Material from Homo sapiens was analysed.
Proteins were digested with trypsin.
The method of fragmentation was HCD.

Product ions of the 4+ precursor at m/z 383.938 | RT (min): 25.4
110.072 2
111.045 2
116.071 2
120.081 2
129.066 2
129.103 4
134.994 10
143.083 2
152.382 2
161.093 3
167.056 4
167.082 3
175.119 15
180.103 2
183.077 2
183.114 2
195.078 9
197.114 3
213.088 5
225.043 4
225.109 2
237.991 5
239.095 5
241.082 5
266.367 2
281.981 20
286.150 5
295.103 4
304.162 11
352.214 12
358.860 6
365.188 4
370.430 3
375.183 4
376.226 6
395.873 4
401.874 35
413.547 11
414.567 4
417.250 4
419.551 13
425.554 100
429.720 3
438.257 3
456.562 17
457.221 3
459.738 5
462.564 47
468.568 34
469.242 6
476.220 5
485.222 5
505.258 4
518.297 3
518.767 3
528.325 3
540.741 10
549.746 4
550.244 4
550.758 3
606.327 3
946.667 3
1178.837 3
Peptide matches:
#1 EEAERTRDELER: near certain, 99%
Monoisotopic mass: 1531.7227 Da
Bonds covered: 8 of 11
Protein match: Merlin (NF2, P35240)
Location: 347-358
Taxon: Homo sapiens
Order not fixed by the main ion series: T6-E9
Matched peaks:
ion	m/z
y(1)	175.12
b(2)-18	241.08
y(2)-18	286.15
y(2)	304.16
y(8)^3	358.86
y(9)^3	401.87
y(3)	417.25
y(10)^3	425.55
y(7)^2	459.74
y(11)^3	468.57
b(8)-18^2	485.22
b(9)-18^2	549.75
b(9)-18^2 13C	550.24